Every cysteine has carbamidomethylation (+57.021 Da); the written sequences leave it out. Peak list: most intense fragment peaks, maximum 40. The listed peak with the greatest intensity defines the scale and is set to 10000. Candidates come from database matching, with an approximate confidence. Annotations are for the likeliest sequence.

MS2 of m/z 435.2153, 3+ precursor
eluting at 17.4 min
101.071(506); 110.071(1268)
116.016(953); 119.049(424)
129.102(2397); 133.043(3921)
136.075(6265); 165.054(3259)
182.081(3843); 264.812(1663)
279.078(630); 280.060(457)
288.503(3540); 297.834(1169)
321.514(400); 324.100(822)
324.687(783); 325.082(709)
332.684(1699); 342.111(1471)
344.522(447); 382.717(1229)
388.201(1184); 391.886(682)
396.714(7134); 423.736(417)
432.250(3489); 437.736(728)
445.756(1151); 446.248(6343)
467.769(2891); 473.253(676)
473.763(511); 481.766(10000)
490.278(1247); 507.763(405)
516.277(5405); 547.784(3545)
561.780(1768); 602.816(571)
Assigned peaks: y1 = 182.081, y2 = 342.111, b5^2+ = 332.684, b6^2+ = 396.714, b7^2+ = 446.248, b8^2+ = 481.766, b9^2+ = 561.780, y2-H2O = 324.100, b6-NH3^2+ = 388.201, b7-NH3^2+ = 437.736, b8-NH3^2+ = 473.253, imm Q = 101.071, imm H = 110.071, imm C(cam) = 133.043, imm Y = 136.075
Proposed sequence: RRDVHQVACY (confidence 99%)
Elemental formula: C54H86N20O16S; Calculated mass: 1302.6251 Da; Precursor error: -0.8 ppm; Explained intensity: 55%; Bond coverage: 5 of 9; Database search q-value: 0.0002; From protein: Kelch-like protein 22 (KLHL22, Q53GT1); Neutral mass: 1302.624 Da

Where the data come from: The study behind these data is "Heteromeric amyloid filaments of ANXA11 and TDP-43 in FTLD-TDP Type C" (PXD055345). Source organism: Homo sapiens. Sample details: material: prefrontal cortex, sarkosyl-insoluble filament extract; clinical group: FTLD-TDP type C; extract: sarkosyl-insoluble, chymotrypsin digest; fraction: 2. The digest was prepared with chymotrypsin. The peptide ions were fragmented by HCD; the mass spectrometer was Q Exactive Plus.